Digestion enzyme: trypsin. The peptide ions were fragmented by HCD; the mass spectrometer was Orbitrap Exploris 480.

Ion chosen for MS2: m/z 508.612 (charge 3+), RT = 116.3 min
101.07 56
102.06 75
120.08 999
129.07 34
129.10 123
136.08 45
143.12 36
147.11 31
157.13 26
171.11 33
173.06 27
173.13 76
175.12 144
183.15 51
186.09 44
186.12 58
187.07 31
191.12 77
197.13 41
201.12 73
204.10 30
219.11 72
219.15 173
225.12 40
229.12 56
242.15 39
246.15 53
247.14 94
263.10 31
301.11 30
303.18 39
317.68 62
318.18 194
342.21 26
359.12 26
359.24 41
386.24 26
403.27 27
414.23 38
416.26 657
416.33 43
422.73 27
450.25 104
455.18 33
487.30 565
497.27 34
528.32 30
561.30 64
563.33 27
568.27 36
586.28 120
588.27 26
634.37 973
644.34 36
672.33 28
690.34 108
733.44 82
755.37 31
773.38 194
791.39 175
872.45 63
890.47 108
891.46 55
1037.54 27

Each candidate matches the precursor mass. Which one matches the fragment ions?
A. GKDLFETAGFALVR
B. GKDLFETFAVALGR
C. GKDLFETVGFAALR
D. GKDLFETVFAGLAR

Best fit: D
How many b and y ions match? 6 for A, 7 for B, 10 for C and 14 for D.

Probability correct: 99%
Matched peaks:
175.12	y1
246.15	y2
359.24	y3
416.26	y4
487.30	y5
634.37	y6
317.68	y6²⁺
733.44	y7
186.12	b2
561.30	b5
690.34	b6
791.39	b7
890.47	b8
1037.54	b9
342.21	y3-NH3
672.33	b6-H2O
773.38	b7-H2O
872.45	b8-H2O
101.07	int AG-CO
129.07	int AG
143.12	int GL-CO
171.11	int GL
173.13	int TV-CO
191.12	int FA-CO
201.12	int TV
219.11	int FA
219.15	int VF-CO
242.15	int AGL
247.14	int VF
318.18	int VFA
102.06	imm(E)
120.08	imm(F)